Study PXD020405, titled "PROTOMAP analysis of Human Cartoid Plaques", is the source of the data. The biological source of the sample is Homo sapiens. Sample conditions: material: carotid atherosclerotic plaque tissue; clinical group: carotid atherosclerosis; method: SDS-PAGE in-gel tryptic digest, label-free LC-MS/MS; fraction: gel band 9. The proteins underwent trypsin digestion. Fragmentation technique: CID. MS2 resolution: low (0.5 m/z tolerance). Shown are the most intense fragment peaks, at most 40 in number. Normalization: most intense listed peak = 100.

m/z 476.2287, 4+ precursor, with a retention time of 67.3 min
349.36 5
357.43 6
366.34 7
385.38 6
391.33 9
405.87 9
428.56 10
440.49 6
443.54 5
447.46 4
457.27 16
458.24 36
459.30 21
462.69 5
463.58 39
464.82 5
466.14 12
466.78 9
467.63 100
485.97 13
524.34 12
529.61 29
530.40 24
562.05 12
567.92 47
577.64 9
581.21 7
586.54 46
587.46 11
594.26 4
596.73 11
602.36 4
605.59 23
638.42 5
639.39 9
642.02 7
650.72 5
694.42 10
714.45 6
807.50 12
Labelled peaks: 349.36 -> y6++; 405.87 -> y7++ +I; 485.97 -> y8++ +C[Carbamidomethyl]; 529.61 -> y9++ +S; 586.54 -> y10++ +N; 391.33 -> y10+++; 650.72 -> y11++ +E; 567.92 -> y14+++ +LC[Propionamide]I; 596.73 -> y15+++ +S; 602.36 -> b5+; 466.78 -> b8++ +ENS; 594.26 -> b10-H2O++
Likeliest peptide: NSLC[Propionamide]IENSC[Carbamidomethyl]IAAHDKR
Probability correct: 70%
Precursor neutral mass: 1900.886 Da